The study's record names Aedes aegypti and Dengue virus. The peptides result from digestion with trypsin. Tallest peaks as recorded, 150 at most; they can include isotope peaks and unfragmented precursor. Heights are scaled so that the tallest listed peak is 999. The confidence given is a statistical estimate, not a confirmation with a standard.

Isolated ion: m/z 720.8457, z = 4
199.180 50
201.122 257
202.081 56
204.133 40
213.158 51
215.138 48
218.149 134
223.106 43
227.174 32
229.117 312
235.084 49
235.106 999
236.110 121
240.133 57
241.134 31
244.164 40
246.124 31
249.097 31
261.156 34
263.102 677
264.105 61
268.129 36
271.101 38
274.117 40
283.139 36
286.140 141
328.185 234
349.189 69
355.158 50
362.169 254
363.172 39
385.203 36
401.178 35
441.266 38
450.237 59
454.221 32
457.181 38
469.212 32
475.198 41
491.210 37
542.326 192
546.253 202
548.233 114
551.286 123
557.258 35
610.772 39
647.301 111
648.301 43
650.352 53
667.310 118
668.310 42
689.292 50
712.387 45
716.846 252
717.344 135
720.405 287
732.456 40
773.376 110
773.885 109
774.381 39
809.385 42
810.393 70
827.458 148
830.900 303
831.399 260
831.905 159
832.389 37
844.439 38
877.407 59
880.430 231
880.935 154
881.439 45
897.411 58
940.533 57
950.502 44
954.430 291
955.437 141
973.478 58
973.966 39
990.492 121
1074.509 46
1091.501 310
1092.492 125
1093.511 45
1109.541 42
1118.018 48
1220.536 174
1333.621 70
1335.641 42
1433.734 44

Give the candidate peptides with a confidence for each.
DFVEGVSGGSWVDIVLEHGSC[+57.0215]VTTMAK - 99%

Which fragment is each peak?
- y2, 218.149
- y3, 349.189
- y4, 450.237
- y5, 551.286
- y6, 650.352
- y7, 810.393
- y8, 897.411
- y9, 954.430
- y10, 1091.501
- y10++, 546.253
- y11++, 610.772
- y12, 1333.621
- y12++, 667.310
- y13++, 716.846
- y15++, 830.900
- y16++, 880.430
- y17++, 973.478
- b2, 263.102
- b3, 362.169
- b4, 491.210
- b5, 548.233
- b6, 647.301
- b12, 1220.536
- y2-NH3, 201.122
- y9-NH3++, 469.212
- a2, 235.106
- internal SGG, 202.081
- internal IV, 213.158
- internal VE, 229.117
- internal SW-CO, 246.124
- internal VEG-H2O, 268.129
- internal SW, 274.117
- internal VEG, 286.140
- internal VDI, 328.185
- internal VEGV, 385.203
- internal WVD, 401.178
- internal DIVL, 441.266
- a2 M+1, 236.110
- b2 M+1, 264.105
- b3 M+1, 363.172
- b6 M+1, 648.301
- y13++ M+1, 717.344
- y15++ M+1, 831.399
- y15++ M+2, 831.905
- y16++ M+1, 880.935
- y16++ M+2, 881.439
- y9 M+1, 955.437

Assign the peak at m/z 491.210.
m/z 491.210 = b4; the first 4 residues (DFVE), charge 1+.

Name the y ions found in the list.
y2, y3, y4, y5, y6, y7, y8, y9, y10, y11, y12, y13, y15, y16 and y17.